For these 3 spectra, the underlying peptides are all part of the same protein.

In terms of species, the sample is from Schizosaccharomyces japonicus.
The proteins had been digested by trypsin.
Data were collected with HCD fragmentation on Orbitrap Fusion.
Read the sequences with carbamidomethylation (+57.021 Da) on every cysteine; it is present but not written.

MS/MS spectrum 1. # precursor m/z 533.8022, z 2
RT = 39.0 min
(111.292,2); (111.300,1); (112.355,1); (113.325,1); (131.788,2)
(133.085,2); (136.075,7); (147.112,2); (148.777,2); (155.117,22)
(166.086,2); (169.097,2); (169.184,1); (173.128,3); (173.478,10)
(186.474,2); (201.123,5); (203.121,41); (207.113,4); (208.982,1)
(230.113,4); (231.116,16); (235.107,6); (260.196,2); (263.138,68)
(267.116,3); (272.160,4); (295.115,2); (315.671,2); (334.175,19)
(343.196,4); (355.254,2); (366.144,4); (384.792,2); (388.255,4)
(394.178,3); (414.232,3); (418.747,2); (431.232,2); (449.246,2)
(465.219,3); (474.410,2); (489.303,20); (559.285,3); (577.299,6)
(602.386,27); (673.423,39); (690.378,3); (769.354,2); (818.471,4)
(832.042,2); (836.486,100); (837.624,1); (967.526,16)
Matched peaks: 147.112 = y1 | 260.196 = y2 | 388.255 = y3 | 489.303 = y4 | 602.386 = y5 | 673.423 = y6 | 836.486 = y7 | 418.747 = y7^2+ | 967.526 = y8 | 231.116 = b2 | 394.178 = b3 | 465.219 = b4 | 818.471 = y7-H2O | 203.121 = a2 | 207.113 = internal YA-CO | 230.113 = internal TQ | 235.107 = internal YA | 343.196 = internal LTQ | 414.232 = internal ALTQ | 136.075 = imm(Y)
Sequences that fit:
1) VMYALTQIK | very strong

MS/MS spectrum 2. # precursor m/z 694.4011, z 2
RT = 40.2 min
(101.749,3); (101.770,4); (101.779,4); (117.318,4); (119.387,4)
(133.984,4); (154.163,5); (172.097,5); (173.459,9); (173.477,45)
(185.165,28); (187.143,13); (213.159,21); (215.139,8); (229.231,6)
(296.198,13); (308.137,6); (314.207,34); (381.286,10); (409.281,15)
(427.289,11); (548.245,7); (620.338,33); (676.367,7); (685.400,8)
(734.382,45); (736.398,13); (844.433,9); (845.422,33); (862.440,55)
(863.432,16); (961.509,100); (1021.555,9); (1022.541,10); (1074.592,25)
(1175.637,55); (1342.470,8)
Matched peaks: 620.338 = y5 | 734.382 = y6 | 862.440 = y7 | 961.509 = y8 | 1074.592 = y9 | 1175.637 = y10 | 213.159 = b2 | 314.207 = b3 | 427.289 = b4 | 844.433 = y7-H2O | 296.198 = b3-H2O | 409.281 = b4-H2O | 185.165 = a2 | 685.400 = prec-H2O^2+ | 187.143 = internal TI-CO | 215.139 = internal TI
Sequences that fit:
1) LVTIVQNPTQFK | very strong

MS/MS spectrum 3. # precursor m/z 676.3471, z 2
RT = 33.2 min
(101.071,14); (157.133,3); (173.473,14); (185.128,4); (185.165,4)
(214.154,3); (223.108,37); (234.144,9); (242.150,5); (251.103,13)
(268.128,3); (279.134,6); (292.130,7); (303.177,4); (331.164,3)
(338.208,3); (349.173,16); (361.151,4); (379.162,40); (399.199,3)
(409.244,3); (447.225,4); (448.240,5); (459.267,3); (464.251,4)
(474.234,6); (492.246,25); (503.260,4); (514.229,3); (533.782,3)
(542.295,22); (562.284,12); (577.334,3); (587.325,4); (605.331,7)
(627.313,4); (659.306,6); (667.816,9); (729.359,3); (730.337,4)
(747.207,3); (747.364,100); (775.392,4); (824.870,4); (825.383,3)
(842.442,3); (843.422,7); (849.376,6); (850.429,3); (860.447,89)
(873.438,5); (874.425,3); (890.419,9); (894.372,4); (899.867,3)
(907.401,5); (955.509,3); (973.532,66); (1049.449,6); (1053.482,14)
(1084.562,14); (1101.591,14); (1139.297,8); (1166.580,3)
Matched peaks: 234.144 = y2 | 349.173 = y3 | 448.240 = y4 | 562.284 = y5 | 747.364 = y7 | 860.447 = y8 | 973.532 = y9 | 1101.591 = y10 | 251.103 = b2 | 379.162 = b3 | 492.246 = b4 | 605.331 = b5 | 331.164 = y3-H2O | 659.306 = y6-NH3 | 729.359 = y7-H2O | 730.337 = y7-NH3 | 842.442 = y8-H2O | 843.422 = y8-NH3 | 1084.562 = y10-NH3 | 542.295 = y10-H2O^2+ | 361.151 = b3-H2O | 474.234 = b4-H2O | 587.325 = b5-H2O | 223.108 = a2 | 464.251 = a4 | 577.334 = a5 | 157.133 = internal LA-CO | 185.128 = internal LA | 214.154 = internal QL-CO | 242.150 = internal QL | 292.130 = internal YQ | 399.199 = internal ANNV | 101.071 = imm(Q)
Sequences that fit:
1) SYQLLANNVDSK | very strong

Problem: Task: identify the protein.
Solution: 40S ribosomal protein S18 (rps18b, B6K1D5).

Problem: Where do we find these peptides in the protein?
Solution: VMYALTQIK (26-34), LVTIVQNPTQFK (67-78), SYQLLANNVDSK (95-106).

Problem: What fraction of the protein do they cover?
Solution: They cover 33 of 152 residues (22%).